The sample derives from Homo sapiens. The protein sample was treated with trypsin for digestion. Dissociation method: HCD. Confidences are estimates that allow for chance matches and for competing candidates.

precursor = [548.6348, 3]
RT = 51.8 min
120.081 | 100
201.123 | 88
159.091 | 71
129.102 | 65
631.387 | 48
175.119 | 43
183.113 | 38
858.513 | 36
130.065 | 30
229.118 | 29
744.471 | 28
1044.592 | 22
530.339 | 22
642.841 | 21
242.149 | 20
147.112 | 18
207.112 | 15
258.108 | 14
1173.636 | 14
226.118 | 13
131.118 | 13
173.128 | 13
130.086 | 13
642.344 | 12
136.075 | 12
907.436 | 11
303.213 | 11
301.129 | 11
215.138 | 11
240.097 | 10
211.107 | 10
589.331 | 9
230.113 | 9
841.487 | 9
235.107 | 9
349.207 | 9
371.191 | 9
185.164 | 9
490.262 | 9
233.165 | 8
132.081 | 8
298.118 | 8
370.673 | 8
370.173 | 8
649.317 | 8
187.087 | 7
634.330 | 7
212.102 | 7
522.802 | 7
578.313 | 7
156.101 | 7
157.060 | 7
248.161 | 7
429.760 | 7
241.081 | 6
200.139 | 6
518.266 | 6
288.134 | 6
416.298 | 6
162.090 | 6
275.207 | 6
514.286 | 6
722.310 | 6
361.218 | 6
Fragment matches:
imm(W)	159.091
y(1)	175.119
y(3)-NH3(2+)	200.139
a(2)	201.123
b(2)-H2O	211.107
internal LT	215.138
b(2)	229.118
internal QE-CO	230.113
internal QE-H2O	240.097
internal IQ	242.149
internal QE	258.108
internal WN	301.129
y(2)	303.213
internal IQE	371.191
y(3)	416.298
y(7)(2+)	429.760
y(8)-NH3(2+)	514.286
y(8)(2+)	522.802
y(4)	530.339
y(9)-H2O(2+)	578.313
y(5)	631.387
y(10)-H2O(2+)	642.344
y(10)-NH3(2+)	642.841
y(6)	744.471
y(7)-NH3	841.487
y(7)	858.513
y(8)	1044.592
y(9)	1173.636
Best hit: EVIQEWNLTNIKR picked at isotope +1
Confidence: 0.90
Elemental formula: C73H119N21O22
Order not shown by the fragments: E1-V2, I3-Q4